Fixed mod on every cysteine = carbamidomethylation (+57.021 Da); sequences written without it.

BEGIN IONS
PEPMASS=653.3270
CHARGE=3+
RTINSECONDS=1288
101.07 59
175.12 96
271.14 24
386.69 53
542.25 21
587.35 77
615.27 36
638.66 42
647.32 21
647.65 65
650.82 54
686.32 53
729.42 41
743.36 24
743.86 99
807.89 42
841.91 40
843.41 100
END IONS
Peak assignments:
y1	175.12
y5	587.35
y7	729.42
b6 2+	386.69
b7	843.41
b10 2+	615.27
b12 2+	686.32
b15 2+	841.91
b9-NH3 2+	542.25
p-H2O 3+	647.32
p-NH3 3+	647.65
Q immonium	101.07
Best hit: SNRREEAQEEAAPTLTR
Probability correct: 0.90
Mods: none
Matched intensity: 70%
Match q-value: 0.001
Protein match: Putative transmembrane protein (BN1205_095330, B6K8J1)
Protein's organism: Toxoplasma gondii
Observed mass: 1956.959 Da
Residues the ladder does not order: S1-E6, Q8-E10, P13-L15

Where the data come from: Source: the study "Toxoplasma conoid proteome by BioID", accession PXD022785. The sample originates from Toxoplasma gondii RH. About 2 billion tachyzoites given 150 µM biotin for 24 h, lysed in RIPA, streptavidin magnetic bead enrichment, on-bead trypsin digestion, C18 desalting; nano-UPLC C18 30-min gradient, Q Exactive DDA top-20 HCD, positive mode. The digesting enzyme was trypsin. Spectrometer: Q Exactive.